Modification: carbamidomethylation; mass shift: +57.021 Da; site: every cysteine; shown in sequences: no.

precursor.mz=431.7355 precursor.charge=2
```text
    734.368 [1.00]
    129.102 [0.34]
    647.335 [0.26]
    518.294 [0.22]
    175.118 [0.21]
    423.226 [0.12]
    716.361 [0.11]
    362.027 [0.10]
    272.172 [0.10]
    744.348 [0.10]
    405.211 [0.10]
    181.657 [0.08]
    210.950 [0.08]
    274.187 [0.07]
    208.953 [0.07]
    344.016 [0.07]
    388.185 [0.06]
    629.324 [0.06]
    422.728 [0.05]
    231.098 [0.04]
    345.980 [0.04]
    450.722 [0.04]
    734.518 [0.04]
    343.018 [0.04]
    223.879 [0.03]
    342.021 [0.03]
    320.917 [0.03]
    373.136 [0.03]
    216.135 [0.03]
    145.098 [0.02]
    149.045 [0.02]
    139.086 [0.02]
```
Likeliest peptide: KSEITER [almost certain, 99%]
Monoisotopic mass: 861.4556 Da | Error: +1.0 ppm | Bond coverage: 5 of 6 | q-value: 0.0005 | Taxon: Mycobacterium tuberculosis | Order not fixed by the main ion series: T5-E6
Assigned peaks:
```text
    734.368 [1.00] = y6
    129.102 [0.34] = n/a
    647.335 [0.26] = y5
    518.294 [0.22] = y4
    175.118 [0.21] = y1
    423.226 [0.12] = precursor-NH3^2
    716.361 [0.11] = y6-H2O
    362.027 [0.10] = n/a
    272.172 [0.10] = n/a
    744.348 [0.10] = n/a
    405.211 [0.10] = y3
    181.657 [0.08] = n/a
    210.950 [0.08] = n/a
    274.187 [0.07] = n/a
    208.953 [0.07] = n/a
    344.016 [0.07] = n/a
    388.185 [0.06] = y3-NH3
    629.324 [0.06] = y5-H2O
    422.728 [0.05] = precursor-H2O^2
    231.098 [0.04] = int(TE)
    345.980 [0.04] = n/a
    450.722 [0.04] = n/a
    734.518 [0.04] = n/a
    343.018 [0.04] = n/a
    223.879 [0.03] = n/a
    342.021 [0.03] = n/a
    320.917 [0.03] = n/a
    373.136 [0.03] = n/a
    216.135 [0.03] = b2
    145.098 [0.02] = n/a
    149.045 [0.02] = n/a
    139.086 [0.02] = n/a
```

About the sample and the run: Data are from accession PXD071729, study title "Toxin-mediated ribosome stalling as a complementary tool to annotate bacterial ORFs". The sample was sourced from Mycobacterium tuberculosis H37Rv. Cleaved with trypsin. For these measurements the instrument was Orbitrap Eclipse.